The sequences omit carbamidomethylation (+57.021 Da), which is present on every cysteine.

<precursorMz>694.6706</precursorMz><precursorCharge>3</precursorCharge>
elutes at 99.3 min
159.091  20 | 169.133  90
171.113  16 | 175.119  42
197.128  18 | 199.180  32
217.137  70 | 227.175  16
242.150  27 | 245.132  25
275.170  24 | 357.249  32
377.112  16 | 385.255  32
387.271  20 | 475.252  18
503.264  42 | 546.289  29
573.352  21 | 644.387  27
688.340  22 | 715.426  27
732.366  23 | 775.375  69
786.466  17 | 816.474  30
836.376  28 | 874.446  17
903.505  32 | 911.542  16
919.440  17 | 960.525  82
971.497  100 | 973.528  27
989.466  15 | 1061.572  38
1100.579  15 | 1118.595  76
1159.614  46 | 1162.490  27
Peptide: SQKDTEFFQPVSGMDLPR, 0.90
Modified residues: none
Chemical formula: C91H140N24O30S
Error: +0.6 ppm
Matched intensity: 24%
Protein match: Agmatinase (speB-4, Q5LKZ4)
Protein's organism: Ruegeria pomeroyi
Residues the ladder does not order: S1-F7, F8-Q9, G13-D15, L16-P17
Fragment assignments: 175.119 -> y1 | 385.255 -> y3 | 688.340 -> y6 | 775.375 -> y7 | 836.376 -> b7 | 874.446 -> y8 | 971.497 -> y9 | 989.466 -> y17-NH3^2
Likely also present: IMAGLDKDFTGEAWAAEGAK, charge 3, m/z 694.34; its peaks: 245.132 -> b2 | 275.170 -> y3 | 475.252 -> y5 | 546.289 -> y6 | 732.366 -> y7

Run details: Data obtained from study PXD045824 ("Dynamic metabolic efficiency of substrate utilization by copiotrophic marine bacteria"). The study's record names Alteromonas macleodii and Ruegeria pomeroyi DSS-3. Conditions of this sample: strain: DSS-3; material: cells; medium: acetate. Digested with trypsin. MS instrument: Orbitrap Fusion.